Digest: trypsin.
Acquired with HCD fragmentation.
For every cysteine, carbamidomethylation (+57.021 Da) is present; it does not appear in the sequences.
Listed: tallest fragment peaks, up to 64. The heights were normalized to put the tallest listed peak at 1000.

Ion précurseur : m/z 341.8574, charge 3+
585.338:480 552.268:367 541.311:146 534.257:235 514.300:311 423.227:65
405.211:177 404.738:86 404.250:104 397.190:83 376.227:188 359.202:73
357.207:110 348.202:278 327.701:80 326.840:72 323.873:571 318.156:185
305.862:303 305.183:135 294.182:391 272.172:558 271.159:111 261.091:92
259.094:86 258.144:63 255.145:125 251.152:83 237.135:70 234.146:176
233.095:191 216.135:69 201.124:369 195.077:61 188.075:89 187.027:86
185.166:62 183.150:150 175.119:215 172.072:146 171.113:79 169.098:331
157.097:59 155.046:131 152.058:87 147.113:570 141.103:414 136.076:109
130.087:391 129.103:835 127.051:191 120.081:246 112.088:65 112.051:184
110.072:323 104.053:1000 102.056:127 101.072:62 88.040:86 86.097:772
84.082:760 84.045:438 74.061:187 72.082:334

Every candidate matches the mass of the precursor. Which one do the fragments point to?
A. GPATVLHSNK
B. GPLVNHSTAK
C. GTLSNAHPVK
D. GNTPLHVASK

Candidate D. Matched b and y ions by option: 2 for A, 2 for B, 2 for C and 10 for D.

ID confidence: 99%
Assignments:
imm V: 72.082
y1²⁺: 74.061
imm K-NH3: 84.082
imm L/I: 86.097
imm H: 110.072
y1-H2O: 129.103
y1-NH3: 130.087
y1: 147.113
b2-NH3: 155.046
b2: 172.072
y2-H2O: 216.135
y2: 234.146
y7³⁺: 251.152
internal VAS: 258.144
y5²⁺: 271.159
y3: 305.183
y6²⁺: 327.701
internal PLH: 348.202
y7²⁺: 376.227
y4: 404.250
y5: 541.311